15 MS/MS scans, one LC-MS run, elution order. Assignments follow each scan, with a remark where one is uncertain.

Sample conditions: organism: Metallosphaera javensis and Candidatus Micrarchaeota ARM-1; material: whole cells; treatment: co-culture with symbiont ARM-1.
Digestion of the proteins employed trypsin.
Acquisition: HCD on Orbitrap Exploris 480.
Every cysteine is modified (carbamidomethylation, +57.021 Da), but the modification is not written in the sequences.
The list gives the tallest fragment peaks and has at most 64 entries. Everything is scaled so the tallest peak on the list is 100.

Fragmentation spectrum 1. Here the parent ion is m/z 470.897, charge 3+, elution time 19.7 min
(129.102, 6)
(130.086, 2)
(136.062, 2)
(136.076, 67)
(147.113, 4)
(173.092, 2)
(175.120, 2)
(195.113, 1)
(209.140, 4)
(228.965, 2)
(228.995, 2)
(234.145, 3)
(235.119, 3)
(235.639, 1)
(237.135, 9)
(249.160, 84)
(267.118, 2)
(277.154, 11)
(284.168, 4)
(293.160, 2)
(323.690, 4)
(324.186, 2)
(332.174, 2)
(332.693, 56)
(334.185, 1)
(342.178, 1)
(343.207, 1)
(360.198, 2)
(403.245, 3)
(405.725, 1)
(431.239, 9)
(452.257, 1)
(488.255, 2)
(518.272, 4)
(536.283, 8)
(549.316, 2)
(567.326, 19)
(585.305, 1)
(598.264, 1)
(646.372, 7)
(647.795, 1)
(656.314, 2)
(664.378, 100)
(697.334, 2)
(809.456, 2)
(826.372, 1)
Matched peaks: 136.076: Y immonium, 697.334: b5, 175.120: y1, 360.198: y3, 293.160: y5 2+, 656.314: y10 2+, 488.255: y4, 585.305: y5, 647.795: y10-NH3 2+, 826.372: b6
Candidate peptides:
- VYRYDEPQQGR: confident, 98%
Theoretical neutral mass: 1409.6688 Da | Matched intensity: 18% | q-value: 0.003

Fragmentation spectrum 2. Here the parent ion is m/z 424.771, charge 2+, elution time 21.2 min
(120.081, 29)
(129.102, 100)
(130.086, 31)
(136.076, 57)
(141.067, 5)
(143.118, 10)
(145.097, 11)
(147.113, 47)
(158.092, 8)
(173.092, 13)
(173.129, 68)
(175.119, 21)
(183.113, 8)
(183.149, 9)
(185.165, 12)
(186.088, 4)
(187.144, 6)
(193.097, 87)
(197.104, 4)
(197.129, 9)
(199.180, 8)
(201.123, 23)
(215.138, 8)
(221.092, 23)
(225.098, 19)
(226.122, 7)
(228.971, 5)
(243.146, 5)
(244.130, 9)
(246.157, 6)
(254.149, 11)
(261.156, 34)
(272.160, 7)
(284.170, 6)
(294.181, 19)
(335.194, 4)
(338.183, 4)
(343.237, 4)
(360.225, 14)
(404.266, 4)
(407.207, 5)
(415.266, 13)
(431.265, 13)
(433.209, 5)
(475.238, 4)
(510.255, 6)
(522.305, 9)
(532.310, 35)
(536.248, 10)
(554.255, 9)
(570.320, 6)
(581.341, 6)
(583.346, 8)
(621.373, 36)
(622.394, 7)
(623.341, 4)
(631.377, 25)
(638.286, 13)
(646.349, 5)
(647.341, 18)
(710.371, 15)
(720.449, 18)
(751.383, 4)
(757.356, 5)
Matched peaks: 136.076: Y immonium, 621.373: y5, 175.119: y1, 720.449: y6, 522.305: y4, 158.092: y1-NH3, 246.157: y2
Candidate peptides:
- KVVLYAR: fairly confident, 90%
Theoretical neutral mass: 847.5280 Da | Matched intensity: 15% | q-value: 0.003

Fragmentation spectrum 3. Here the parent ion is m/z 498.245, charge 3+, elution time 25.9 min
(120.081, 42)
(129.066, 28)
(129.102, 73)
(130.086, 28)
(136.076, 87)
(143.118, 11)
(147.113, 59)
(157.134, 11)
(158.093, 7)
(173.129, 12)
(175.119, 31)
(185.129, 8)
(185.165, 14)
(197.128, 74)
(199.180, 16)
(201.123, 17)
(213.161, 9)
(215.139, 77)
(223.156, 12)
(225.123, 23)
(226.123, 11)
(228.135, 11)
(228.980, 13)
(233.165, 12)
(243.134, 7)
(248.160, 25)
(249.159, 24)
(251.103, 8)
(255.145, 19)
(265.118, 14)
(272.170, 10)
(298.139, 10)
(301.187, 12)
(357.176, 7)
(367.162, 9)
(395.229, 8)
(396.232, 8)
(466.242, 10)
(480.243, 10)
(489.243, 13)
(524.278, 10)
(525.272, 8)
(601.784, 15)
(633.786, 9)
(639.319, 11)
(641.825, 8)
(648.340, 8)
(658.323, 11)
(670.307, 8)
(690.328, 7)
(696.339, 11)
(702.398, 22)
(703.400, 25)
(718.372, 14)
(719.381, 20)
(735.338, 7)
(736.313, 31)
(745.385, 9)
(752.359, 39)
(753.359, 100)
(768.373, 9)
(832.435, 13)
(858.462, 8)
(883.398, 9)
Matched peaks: 120.081: F immonium, 175.119: y1, 199.180: a2, 601.784: y10-CH4SO 2+, 489.243: y4, 658.323: y11-CH4SO 2+, 633.786: y10 2+, 367.162: y6-H2O 2+, 158.093: y1-NH3, 690.328: y11 2+
Candidate peptides:
- LIM[+15.9949]RDPDFQEGR: fairly confident, 90%
Theoretical neutral mass: 1491.7140 Da | Matched intensity: 12% | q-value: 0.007

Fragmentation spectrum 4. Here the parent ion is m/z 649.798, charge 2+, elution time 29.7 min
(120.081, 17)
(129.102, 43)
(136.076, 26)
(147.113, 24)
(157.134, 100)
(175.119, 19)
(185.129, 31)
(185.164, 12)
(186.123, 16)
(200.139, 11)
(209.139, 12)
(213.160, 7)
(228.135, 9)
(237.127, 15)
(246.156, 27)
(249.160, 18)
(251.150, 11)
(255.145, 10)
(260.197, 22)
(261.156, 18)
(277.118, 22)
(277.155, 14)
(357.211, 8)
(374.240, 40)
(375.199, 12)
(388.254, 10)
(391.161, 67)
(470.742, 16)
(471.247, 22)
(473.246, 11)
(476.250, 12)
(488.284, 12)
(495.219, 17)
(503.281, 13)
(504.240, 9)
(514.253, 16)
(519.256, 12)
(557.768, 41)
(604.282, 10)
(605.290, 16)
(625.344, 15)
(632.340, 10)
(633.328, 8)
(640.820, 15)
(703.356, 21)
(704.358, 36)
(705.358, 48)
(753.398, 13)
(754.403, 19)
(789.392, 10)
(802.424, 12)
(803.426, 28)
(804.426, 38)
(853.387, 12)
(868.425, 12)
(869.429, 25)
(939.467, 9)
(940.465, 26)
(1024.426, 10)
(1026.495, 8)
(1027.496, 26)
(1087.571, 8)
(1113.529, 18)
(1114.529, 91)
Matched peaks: 129.102: y1-H2O, 147.113: y1, 186.123: y2-H2O, 853.387: y8, 789.392: y8-CH4SO, 604.282: b7
Candidate peptides:
- MSGAVGTM[+15.9949]ASWGK: fairly confident, 90%
Theoretical neutral mass: 1297.5795 Da | Matched intensity: 9% | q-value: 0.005

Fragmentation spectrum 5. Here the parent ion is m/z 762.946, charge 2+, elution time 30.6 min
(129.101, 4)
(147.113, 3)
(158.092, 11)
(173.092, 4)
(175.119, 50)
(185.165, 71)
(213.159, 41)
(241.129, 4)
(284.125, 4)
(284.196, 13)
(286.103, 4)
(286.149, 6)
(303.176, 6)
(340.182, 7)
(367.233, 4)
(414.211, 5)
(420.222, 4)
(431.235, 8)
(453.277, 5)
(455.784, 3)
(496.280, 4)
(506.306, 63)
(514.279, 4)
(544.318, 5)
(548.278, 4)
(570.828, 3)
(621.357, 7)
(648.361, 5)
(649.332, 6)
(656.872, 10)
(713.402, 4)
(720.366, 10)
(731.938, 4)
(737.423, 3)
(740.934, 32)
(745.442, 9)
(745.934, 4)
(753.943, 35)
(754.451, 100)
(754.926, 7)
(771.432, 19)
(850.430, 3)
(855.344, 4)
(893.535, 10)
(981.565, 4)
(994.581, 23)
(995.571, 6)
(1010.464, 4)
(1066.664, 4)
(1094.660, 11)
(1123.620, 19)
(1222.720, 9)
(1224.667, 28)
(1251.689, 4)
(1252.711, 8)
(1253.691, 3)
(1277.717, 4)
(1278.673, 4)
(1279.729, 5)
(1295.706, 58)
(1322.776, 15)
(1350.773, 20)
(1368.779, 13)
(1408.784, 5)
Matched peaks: 754.451: y7, 185.165: a2, 506.306: y9 2+, 1295.706: y12-NH3, 175.119: y1, 213.159: b2, 753.943: prec-H2O 2+, 1224.667: y11-NH3, 994.581: y9-NH3, 1350.773: b13, 1123.620: y10-NH3, 771.432: b7, 1322.776: a13, 284.196: b3, 158.092: y1-NH3, 1094.660: b10, 656.872: y12 2+, 893.535: y8-NH3, 1222.720: b11, 431.235: y4, 621.357: y11 2+, 303.176: y3, 286.149: y3-NH3, 1408.784: y13-NH3, 1279.729: b12, 414.211: y4-NH3, 544.318: y5, 648.361: y12-NH3 2+, 713.402: y13 2+, 496.280: b5-H2O, 981.565: b9, 367.233: b4-H2O, 173.092: int AT, 1066.664: a10, 514.279: b5, 737.423: y7-NH3, 570.828: y10 2+, 455.784: y8 2+
Candidate peptides:
- VIATETRPLLQGAR: confident, 99%
Theoretical neutral mass: 1523.8784 Da | Matched intensity: 81% | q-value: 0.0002

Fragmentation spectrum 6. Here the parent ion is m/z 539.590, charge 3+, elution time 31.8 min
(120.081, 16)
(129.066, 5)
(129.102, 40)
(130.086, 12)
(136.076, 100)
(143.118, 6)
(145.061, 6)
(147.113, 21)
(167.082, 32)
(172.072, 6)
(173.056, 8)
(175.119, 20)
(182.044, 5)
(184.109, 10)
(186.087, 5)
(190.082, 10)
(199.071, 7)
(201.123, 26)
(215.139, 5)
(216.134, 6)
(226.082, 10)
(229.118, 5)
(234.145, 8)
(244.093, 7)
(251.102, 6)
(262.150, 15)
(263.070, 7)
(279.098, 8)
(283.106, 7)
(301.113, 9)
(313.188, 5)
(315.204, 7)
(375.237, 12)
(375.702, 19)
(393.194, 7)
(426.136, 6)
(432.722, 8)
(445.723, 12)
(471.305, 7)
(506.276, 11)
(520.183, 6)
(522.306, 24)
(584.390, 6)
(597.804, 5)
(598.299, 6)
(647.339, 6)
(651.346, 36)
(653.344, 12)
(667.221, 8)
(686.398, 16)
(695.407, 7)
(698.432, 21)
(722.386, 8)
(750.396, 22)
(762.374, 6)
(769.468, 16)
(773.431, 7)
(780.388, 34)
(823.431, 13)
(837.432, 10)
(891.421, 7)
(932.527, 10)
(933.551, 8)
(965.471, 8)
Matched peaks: 136.076: Y immonium, 129.102: y1-H2O, 201.123: y2-NH3, 698.432: y6, 147.113: y1, 769.468: y7, 130.086: y1-NH3, 932.527: y8, 667.221: b5-H2O, 471.305: y4, 315.204: y3, 520.183: b4-H2O, 584.390: y5, 426.136: int YDM[+15.9949], 597.804: y10 2+
Candidate peptides:
- QMYDM[+15.9949]YANLRPAK: leaning, 80%
- QMYDM[+15.9949]YANIRPAK: doubtful, 15%
Leucine and isoleucine cannot be told apart here.

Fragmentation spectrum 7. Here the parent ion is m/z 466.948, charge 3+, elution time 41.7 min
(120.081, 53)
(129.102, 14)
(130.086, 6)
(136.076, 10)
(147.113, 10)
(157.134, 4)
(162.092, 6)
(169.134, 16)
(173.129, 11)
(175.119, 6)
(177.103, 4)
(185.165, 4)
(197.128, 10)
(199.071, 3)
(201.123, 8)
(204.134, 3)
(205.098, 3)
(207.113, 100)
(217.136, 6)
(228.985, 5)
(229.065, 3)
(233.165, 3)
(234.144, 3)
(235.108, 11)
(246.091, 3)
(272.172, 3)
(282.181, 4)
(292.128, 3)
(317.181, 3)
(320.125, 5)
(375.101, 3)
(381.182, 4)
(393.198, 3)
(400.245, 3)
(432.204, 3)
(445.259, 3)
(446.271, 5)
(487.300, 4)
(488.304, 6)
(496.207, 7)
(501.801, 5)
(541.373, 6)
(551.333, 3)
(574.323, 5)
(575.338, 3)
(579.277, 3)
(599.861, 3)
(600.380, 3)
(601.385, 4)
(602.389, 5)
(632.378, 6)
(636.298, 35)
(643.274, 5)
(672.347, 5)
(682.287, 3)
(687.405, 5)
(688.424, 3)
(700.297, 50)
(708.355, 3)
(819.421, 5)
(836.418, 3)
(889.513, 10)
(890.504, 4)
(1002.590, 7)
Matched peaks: 129.102: y1-H2O, 889.513: y8, 147.113: y1, 1002.590: y9, 632.378: y5, 130.086: y1-NH3, 501.801: y9 2+, 445.259: y8 2+
Candidate peptides:
- VSPLIGSLSEIRK: fairly confident, 90%
Theoretical neutral mass: 1397.8242 Da | Matched intensity: 11% | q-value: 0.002

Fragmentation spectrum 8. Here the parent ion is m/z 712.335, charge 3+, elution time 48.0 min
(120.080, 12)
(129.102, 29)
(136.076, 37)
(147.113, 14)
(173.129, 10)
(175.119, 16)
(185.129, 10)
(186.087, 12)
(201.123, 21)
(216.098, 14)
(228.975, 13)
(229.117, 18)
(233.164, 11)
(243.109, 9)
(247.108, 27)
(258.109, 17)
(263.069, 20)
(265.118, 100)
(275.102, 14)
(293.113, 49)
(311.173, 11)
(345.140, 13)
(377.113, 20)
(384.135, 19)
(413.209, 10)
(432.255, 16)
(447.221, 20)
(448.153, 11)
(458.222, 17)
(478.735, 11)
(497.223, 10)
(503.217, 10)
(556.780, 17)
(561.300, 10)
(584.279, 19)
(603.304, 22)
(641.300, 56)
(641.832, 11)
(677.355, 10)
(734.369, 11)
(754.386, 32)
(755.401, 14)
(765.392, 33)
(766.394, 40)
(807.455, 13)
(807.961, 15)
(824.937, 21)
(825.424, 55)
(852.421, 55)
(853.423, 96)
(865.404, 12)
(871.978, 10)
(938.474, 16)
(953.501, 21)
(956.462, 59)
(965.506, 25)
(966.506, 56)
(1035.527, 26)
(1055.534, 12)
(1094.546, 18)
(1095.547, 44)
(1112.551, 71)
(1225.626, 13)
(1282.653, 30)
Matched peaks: 265.118: a2, 1112.551: y11, 956.462: y9, 641.300: y6, 825.424: y8, 293.113: b2, 136.076: Y immonium, 754.386: y7, 1282.653: y13, 129.102: y1-H2O, 201.123: int ID-CO, 447.221: y4, 377.113: int DM[+15.9949]N, 263.069: int DM[+15.9949], 584.279: y5, 229.117: int ID, 1094.546: y11-H2O, 556.780: y11 2+, 147.113: y1, 275.102: b2-H2O, 1225.626: y12, 1055.534: y10, 186.087: int NA, 865.404: y17 2+, 478.735: y9 2+, 641.832: y13 2+, 448.153: int DM[+15.9949]NA, 734.369: y15 2+, 413.209: y8 2+, 503.217: b4-H2O, 677.355: y14 2+, 185.129: int AL, 243.109: int NAG
Candidate peptides:
- EYIDM[+15.9949]NAGIGVMALGHGNEK: confident, 99%
Theoretical neutral mass: 2133.9823 Da | Matched intensity: 54% | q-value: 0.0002

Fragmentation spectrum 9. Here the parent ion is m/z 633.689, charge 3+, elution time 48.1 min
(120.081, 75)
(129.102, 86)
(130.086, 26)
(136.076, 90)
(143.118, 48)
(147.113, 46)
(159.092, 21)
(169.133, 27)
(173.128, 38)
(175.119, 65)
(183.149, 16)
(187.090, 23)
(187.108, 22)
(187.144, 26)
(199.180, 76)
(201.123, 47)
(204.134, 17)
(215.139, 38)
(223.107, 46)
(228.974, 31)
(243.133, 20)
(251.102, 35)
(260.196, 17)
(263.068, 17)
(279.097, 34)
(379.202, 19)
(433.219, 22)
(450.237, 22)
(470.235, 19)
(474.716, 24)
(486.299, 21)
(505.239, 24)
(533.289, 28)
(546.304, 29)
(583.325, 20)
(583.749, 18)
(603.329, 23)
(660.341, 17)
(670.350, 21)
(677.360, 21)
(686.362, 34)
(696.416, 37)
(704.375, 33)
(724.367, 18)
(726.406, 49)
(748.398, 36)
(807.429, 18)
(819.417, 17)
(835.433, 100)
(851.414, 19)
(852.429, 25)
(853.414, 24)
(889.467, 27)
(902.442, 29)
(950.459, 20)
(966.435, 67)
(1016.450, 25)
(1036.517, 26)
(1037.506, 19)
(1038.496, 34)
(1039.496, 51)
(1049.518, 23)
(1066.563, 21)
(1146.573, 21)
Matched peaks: 129.102: y1-H2O, 147.113: y1, 696.416: b6, 130.086: y1-NH3, 1066.563: b9, 486.299: y4, 583.325: b5, 470.235: b4
Candidate peptides:
- RTPDLLPLCHPIPLEK: fairly confident, 90%
Theoretical neutral mass: 1898.0448 Da | Matched intensity: 13% | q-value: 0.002

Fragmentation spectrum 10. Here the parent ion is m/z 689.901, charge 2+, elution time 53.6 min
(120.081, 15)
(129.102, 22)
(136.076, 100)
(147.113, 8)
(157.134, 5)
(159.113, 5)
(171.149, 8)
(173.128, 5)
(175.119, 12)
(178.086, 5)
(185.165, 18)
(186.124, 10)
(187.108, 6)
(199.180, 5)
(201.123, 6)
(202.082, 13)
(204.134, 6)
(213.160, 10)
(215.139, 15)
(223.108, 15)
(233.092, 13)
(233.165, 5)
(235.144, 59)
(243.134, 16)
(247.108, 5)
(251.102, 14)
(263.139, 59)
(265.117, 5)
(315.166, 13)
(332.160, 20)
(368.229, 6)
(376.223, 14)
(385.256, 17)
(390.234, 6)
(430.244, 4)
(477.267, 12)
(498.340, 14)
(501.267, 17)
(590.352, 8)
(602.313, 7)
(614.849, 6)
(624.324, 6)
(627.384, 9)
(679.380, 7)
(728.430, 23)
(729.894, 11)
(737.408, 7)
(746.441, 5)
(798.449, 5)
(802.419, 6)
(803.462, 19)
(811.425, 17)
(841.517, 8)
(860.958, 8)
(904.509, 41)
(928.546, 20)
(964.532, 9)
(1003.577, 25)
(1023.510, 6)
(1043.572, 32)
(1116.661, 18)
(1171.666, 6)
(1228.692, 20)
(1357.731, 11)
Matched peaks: 136.076: Y immonium, 235.144: a2, 263.139: b2, 904.509: y10, 1003.577: y11, 728.430: y8-H2O, 129.102: y1-H2O, 803.462: y9, 185.165: int VI-CO, 1116.661: y12, 376.223: b3, 315.166: int VTGG, 477.267: y5, 213.160: int VI, 186.124: y2-H2O, 590.352: y6, 147.113: y1, 390.234: y4, 204.134: y2, 201.123: int VT, 187.108: y2-NH3, 746.441: y8, 173.128: int VT-CO
Candidate peptides:
- YVIVTGGVLSSVGK: tentative, 45%
- YIVVTGGVLSSVGK: doubtful, 30%
- other: doubtful, 25%
The order of two neighbouring residues is in doubt.

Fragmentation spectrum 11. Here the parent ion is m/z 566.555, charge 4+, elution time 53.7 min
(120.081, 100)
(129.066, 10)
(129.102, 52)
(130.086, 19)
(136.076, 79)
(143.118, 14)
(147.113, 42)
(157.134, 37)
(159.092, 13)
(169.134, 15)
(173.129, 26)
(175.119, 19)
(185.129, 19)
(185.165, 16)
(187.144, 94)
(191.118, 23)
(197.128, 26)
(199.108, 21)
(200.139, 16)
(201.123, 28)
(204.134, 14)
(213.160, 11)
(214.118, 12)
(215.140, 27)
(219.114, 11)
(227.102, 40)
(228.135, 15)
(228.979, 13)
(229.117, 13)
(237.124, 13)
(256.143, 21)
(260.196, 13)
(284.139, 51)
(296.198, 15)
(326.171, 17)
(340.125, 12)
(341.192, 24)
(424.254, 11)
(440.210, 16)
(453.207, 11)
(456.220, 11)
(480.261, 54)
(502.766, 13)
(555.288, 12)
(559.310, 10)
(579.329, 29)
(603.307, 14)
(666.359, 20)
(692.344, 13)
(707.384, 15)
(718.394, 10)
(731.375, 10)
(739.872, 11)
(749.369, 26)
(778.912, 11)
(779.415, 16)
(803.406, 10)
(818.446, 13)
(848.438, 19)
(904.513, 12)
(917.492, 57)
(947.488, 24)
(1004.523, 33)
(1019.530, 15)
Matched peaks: 480.261: b4, 129.102: y1-H2O, 284.139: b2, 147.113: y1, 1004.523: y10, 579.329: b5, 749.369: y7, 341.192: y3, 256.143: a2, 130.086: y1-NH3, 848.438: y8, 326.171: int PEV, 779.415: y15 2+ isotope, 707.384: b6, 296.198: int PVV, 204.134: y2, 502.766: y10 2+, 159.092: W immonium, 692.344: y6, 555.288: y5, 456.220: y4, 778.912: y15 2+, 424.254: int PVVQ, 559.310: y11 2+
Candidate peptides:
- PWPVVQPEVNIGVVGHVDHGK: confident, 99%
Theoretical neutral mass: 2262.1909 Da | Matched intensity: 36% | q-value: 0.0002

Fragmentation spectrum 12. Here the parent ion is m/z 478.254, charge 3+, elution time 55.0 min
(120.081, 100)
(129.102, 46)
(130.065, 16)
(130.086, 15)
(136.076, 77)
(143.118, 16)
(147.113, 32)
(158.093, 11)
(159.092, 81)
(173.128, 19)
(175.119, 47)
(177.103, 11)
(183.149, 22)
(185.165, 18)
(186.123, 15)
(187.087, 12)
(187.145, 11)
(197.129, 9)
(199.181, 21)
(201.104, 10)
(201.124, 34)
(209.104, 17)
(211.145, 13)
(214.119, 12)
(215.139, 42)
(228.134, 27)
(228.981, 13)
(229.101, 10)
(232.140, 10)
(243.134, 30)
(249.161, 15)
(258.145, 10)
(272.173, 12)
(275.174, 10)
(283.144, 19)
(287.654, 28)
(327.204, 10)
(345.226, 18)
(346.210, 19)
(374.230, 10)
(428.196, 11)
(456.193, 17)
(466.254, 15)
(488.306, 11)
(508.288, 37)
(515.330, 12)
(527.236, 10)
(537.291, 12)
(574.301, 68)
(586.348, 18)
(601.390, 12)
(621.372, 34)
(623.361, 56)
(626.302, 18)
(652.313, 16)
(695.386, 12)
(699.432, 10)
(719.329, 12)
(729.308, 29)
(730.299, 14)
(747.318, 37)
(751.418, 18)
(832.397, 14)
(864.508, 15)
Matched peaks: 120.081: F immonium, 159.092: W immonium, 136.076: Y immonium, 175.119: y1, 508.288: y4, 621.372: y5, 626.302: b6, 345.226: y3, 209.104: b2, 158.093: y1-NH3, 527.236: b5, 232.140: y2
Candidate peptides:
- AHFGNVWLYLGR: confident, 99%
Theoretical neutral mass: 1431.7412 Da | Matched intensity: 32% | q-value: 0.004

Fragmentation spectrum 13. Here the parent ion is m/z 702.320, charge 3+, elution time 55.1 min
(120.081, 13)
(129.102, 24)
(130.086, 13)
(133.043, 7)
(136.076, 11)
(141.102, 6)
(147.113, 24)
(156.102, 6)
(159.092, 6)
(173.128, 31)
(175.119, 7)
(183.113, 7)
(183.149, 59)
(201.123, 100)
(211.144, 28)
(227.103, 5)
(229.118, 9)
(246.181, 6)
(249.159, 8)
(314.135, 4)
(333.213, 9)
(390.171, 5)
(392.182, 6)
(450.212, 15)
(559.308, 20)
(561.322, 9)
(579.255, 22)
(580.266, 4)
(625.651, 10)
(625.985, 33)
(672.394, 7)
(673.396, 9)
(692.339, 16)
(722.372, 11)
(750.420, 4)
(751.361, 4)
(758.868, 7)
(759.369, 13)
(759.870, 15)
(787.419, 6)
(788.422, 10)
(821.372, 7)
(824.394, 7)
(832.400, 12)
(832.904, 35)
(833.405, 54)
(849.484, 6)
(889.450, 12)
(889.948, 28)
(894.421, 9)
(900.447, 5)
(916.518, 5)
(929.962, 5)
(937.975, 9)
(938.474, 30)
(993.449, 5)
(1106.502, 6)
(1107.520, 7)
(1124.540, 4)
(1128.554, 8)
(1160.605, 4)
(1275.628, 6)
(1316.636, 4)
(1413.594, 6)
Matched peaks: 201.123: b2, 173.128: a2, 579.255: y5, 692.339: y6, 450.212: y4, 133.043: C(cam) immonium, 175.119: y1, 183.113: b2-H2O, 849.484: b8, 1124.540: b10, 750.420: b7
Candidate peptides:
- SILEHLGVCDCEIEGSMR: confident, 99%
Theoretical neutral mass: 2103.9387 Da | Matched intensity: 25% | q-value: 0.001

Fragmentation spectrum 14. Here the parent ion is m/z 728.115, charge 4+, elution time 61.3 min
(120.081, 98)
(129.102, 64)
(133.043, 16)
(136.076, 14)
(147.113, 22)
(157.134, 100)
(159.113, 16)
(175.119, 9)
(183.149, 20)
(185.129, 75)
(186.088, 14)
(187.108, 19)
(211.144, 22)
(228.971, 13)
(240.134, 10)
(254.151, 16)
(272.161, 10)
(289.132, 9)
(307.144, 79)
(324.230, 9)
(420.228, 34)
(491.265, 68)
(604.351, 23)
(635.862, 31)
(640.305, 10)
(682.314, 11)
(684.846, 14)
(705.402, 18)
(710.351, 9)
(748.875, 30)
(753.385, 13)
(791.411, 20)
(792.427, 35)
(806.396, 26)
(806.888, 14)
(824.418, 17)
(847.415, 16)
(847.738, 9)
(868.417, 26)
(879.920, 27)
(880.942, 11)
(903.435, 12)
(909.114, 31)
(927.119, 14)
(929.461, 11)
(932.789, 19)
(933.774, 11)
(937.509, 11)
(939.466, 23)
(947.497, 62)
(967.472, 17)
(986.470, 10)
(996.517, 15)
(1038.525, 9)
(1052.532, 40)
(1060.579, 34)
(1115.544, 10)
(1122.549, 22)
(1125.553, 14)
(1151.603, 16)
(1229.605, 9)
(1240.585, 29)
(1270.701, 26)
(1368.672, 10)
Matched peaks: 157.134: a2, 120.081: F immonium, 307.144: y2, 185.129: b2, 491.265: y4, 129.102: y1-H2O, 1052.532: b11, 792.427: y7, 420.228: y3, 909.114: y26 3+, 748.875: y14 2+, 1240.585: y11, 879.920: y16 2+, 806.396: y15 2+, 604.351: y5, 1122.549: y21 2+, 147.113: y1, 932.789: y27 3+, 187.108: int SV, 705.402: y6, 824.418: b9, 159.113: int SV-CO, 1151.603: b12, 254.151: b3-H2O, 133.043: C(cam) immonium, 996.517: y9, 1125.553: y10, 684.846: y12 2+, 753.385: b8, 929.461: y17 2+, 937.509: b10, 272.161: b3, 1368.672: y12, 289.132: y2-H2O
Candidate peptides:
- IASVASHSALDVFDGAKDEGFSTIALCK: confident, 99%
Theoretical neutral mass: 2908.4277 Da | Matched intensity: 67% | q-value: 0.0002

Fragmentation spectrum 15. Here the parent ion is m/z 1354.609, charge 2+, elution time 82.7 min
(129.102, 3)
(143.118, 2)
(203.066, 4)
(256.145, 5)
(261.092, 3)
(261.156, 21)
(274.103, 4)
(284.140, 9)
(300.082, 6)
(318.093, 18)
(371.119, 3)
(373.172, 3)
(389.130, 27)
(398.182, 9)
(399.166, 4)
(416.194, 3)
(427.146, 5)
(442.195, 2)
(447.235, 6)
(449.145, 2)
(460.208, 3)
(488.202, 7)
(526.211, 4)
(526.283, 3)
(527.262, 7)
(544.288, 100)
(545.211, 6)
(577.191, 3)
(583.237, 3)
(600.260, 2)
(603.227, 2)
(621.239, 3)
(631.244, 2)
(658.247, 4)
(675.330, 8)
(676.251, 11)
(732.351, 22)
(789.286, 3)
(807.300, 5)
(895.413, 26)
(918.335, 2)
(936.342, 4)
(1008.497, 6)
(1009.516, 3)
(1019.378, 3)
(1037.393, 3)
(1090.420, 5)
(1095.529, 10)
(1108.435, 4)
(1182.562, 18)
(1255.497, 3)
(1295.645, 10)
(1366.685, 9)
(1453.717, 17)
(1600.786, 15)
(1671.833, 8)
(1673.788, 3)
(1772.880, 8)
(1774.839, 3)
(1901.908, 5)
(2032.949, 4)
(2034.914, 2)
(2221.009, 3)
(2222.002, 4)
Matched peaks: 544.288: y4, 389.130: b4, 895.413: y7, 732.351: y6, 261.156: y2, 318.093: b3, 1182.562: y10, 1453.717: y13, 1600.786: y14, 1295.645: y11, 1095.529: y9, 284.140: int PW, 398.182: int PWN, 1366.685: y12, 675.330: y5, 1671.833: y15, 1772.880: y16, 488.202: b5, 527.262: y4-NH3, 1008.497: y8, 300.082: b3-H2O, 447.235: y3, 1090.420: b11-H2O, 807.300: b8, 1901.908: y17, 256.145: int PW-CO, 658.247: b7-H2O, 203.066: b2, 2032.949: y18, 274.103: int SDA, 2222.002: y20 isotope, 936.342: b9, 1108.435: b11, 261.092: int ME, 1037.393: b10, 1019.378: b10-H2O, 129.102: y1-H2O, 373.172: int SDAV, 371.119: b4-H2O, 789.286: b8-H2O, 1255.497: b12, 2221.009: y20, 918.335: b9-H2O
Candidate peptides:
- DSDAVGMMETAFSALSSIYGMPWNK: confident, 99%
Theoretical neutral mass: 2707.1968 Da | Matched intensity: 86% | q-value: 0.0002